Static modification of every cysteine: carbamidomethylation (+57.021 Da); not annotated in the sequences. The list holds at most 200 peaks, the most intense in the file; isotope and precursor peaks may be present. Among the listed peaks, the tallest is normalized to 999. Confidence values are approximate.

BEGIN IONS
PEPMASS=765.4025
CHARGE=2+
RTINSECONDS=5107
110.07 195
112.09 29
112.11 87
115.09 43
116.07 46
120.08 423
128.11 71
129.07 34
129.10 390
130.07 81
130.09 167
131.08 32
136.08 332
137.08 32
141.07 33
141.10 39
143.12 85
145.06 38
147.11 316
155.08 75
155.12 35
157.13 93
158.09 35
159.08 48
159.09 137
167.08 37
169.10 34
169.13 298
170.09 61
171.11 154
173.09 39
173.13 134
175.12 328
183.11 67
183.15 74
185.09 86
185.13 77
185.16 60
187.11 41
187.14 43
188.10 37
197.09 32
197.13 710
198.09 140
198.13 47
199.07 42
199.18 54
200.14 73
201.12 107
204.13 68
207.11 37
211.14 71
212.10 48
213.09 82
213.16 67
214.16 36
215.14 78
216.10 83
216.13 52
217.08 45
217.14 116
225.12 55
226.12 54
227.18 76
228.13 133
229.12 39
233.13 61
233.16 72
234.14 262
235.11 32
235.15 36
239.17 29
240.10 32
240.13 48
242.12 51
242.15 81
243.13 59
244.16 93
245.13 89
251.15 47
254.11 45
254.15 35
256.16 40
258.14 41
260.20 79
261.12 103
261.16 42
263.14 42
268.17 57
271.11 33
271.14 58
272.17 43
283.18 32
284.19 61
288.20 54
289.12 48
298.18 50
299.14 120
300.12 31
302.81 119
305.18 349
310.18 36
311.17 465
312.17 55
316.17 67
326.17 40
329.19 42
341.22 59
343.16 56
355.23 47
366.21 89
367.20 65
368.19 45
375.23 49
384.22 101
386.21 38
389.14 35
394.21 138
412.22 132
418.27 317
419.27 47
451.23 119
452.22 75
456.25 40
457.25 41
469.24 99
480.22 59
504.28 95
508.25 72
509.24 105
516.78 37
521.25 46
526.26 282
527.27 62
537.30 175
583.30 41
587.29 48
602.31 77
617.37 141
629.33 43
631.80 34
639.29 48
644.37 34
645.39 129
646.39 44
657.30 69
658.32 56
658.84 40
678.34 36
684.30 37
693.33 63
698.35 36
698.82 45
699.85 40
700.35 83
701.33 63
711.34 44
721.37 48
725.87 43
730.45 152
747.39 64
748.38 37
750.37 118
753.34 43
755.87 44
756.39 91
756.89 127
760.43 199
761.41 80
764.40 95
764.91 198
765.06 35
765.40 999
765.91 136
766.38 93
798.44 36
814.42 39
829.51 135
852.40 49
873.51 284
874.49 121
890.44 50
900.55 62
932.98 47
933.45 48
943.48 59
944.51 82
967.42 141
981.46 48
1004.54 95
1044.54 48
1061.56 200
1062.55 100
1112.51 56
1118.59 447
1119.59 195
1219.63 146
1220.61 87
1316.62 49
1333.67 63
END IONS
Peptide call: [Delta:H(2)C(2)]-IGNTGGMLDNILASK
Match confidence: fairly confident
Calculated monoisotopic mass: 1528.7919 Da; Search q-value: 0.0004; Protein match: ATP-citrate synthase (Acly, Q91V92); Taxon: Mus musculus; Order not shown by the fragments: I1-G2, N10-I11
Peak labels: 147.11 y1 +K, 234.14 y2 +S, 305.18 y3 +A, 418.27 y4 +L, 645.39 y6 +NI, 760.43 y7 +D, 873.51 y8 +L, 1004.54 y9 +M, 1061.56 y10 +G, 1118.59 y11 +G, 1219.63 y12 +T, 1333.67 y13 +N, 197.13 b2 +[Delta:H(2)C(2)]-IG, 311.17 b3 +N, 412.22 b4 +T, 469.24 b5 +G, 526.26 b6 +G, 657.30 b7 +M, 129.10 y1-H2O, 130.09 y1-NH3, 216.13 y2-H2O, 1044.54 y10-NH3, 1316.62 y13-NH3, 658.84 y13-NH3++, 394.21 b4-H2O, 451.23 b5-H2O, 452.22 b5-NH3, 508.25 b6-H2O, 509.24 b6-NH3, 639.29 b7-H2O, 753.34 b8-NH3, 981.46 b10-H2O, 112.11 a1, 169.13 a2, 283.18 a3, 384.22 a4, 756.39 prec-H2O++, 756.89 prec-NH3++, 765.40 prec++, 131.08 internal TG-CO, 141.07 internal TG-H2O, 157.13 internal LA-CO, 159.08 internal TG, 185.13 internal LA, 188.10 internal NT-CO, 198.09 internal NT-H2O, 199.18 internal IL-CO, 200.14 internal NI-CO, 201.12 internal LD-CO, 216.10 internal NT, 217.14 internal ML-CO, 227.18 internal IL, 228.13 internal NI, 229.12 internal LD, 245.13 internal ML, 341.22 internal NIL, 343.16 internal LDN, 456.25 internal LDNI, 198.13 b2 isotope, 235.15 y2 isotope, 312.17 b3 isotope, 419.27 y4 isotope, 527.27 b6 isotope, 646.39 y6 isotope, 765.91 prec++ isotope, 1119.59 y11 isotope

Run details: organism=Mus musculus. Conditions of this sample: strain: C57BL/6; material: jejunum enterocytes. Cleavage enzyme: trypsin. Frag. method: HCD.